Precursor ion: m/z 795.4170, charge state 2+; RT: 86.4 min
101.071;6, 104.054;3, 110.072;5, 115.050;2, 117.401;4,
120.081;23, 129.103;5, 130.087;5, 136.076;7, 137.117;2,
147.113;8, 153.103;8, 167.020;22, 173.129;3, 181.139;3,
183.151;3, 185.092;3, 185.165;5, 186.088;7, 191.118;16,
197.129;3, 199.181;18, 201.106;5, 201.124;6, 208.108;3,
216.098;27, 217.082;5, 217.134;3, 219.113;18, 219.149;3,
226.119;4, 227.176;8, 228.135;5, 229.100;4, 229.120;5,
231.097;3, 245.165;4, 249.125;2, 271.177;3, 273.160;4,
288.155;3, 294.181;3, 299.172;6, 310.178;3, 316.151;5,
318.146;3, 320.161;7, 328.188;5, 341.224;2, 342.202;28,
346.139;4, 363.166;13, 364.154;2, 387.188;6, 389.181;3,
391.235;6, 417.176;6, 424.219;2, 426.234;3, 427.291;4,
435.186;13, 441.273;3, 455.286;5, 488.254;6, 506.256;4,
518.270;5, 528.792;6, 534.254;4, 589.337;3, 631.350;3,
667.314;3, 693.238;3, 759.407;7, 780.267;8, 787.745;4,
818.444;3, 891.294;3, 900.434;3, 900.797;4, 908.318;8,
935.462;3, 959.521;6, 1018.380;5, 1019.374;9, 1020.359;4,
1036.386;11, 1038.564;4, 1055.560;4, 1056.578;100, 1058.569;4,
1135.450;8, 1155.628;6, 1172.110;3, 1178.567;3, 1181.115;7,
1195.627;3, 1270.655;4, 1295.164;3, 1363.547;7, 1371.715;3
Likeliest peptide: AFTDVPSIQIYSSR[+6.0201]
Reliability: 0.99
Mods: a heavy SILAC label on R14
Formula: C65[13C]6H110N18O23
Mass error: +0.1 ppm
Intensity explained: 38%
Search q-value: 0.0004
Protein: CLIP-associating protein 2 (CLASP2, O75122)
Protein positions: 73-86
Interpreted peaks:
101.07  imm. Q
120.08  imm. F
136.08  imm. Y
181.14  y1
191.12  a2
201.11  b2-H2O
219.11  b2
316.15  int(TDV)
320.16  b3
417.18  b4-H2O
426.23  int(PSIQ)
435.19  b4
518.27  y4
528.79  y9²⁺
534.25  b5
631.35  y5
759.41  y6
959.52  y8
1038.56  y9-H2O
1056.58  y9
1155.63  y10
1270.66  y11
1371.72  y12

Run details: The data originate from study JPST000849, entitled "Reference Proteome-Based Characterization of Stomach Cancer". The sample comes from Homo sapiens. The sample: strain: SNU-1; material: cells; health: stomach cancer; fraction: fraction 7. Protein cleavage by trypsin. The instrument was Q Exactive, and the fragmentation method was HCD.